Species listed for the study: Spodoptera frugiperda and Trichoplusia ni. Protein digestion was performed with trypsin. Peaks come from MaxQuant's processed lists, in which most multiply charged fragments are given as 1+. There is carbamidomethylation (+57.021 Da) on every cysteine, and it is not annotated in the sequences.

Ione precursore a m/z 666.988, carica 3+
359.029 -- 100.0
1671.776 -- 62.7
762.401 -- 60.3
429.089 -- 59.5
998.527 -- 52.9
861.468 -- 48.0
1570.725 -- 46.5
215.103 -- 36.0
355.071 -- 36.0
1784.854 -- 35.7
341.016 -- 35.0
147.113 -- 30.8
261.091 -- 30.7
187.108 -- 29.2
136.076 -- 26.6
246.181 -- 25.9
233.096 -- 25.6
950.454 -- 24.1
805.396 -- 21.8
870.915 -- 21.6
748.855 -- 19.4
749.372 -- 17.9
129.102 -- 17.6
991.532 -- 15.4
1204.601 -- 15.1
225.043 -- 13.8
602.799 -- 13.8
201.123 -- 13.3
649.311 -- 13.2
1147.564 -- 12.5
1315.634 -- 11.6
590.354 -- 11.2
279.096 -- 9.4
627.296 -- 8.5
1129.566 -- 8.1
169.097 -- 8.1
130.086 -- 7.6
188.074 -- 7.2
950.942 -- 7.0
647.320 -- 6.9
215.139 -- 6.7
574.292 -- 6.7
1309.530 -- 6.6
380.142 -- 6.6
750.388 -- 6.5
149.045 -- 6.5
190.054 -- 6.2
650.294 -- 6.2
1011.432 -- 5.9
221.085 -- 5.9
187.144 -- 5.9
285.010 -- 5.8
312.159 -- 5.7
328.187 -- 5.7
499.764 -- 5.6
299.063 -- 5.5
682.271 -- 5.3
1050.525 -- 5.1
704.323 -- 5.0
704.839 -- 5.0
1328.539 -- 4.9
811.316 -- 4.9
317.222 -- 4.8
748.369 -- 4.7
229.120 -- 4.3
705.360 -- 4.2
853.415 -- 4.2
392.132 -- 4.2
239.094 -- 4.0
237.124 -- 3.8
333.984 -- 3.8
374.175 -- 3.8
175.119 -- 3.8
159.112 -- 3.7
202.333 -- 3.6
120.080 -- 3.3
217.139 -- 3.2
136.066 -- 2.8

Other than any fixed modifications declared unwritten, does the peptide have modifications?
The answer is no.

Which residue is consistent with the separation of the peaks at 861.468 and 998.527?
The gap equals 137.059 and corresponds to histidine (H), which has a residue mass of 137.059.

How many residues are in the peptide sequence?
It has 18 residues.

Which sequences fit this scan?
- VDLTYDYMHVGDSASVVK (prob. 0.99)

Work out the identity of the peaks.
{"129.10": "y1-H2O", "130.09": "y1-NH3", "136.08": "imm Y", "147.11": "y1", "187.11": "a2", "187.14": "int(LT-CO)", "201.12": "int(DL-CO)", "215.10": "b2", "215.14": "int(LT)", "229.12": "int(DL)", "246.18": "y2", "279.10": "int(YD)", "328.19": "b3", "380.14": "int(TYD)", "499.76": "y10(2+)", "574.29": "b5-H2O", "590.35": "y6", "762.40": "y8", "861.47": "y9", "950.45": "y17(2+)", "998.53": "y10", "1129.57": "y11", "1570.73": "y14", "1671.78": "y15", "1784.85": "y16"}

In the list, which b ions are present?
b2 and b3.

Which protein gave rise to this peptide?
NADH-ubiquinone oxidoreductase 75 kDa subunit, mitochondrial (LOC113507638, A0A7E5WZL6, Trichoplusia ni), residues 444 to 461; the same sequence is also encoded elsewhere (other genes: 1).

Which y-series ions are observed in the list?
y1, y2, y6, y8, y9, y10, y11, y14, y15, y16 and y17.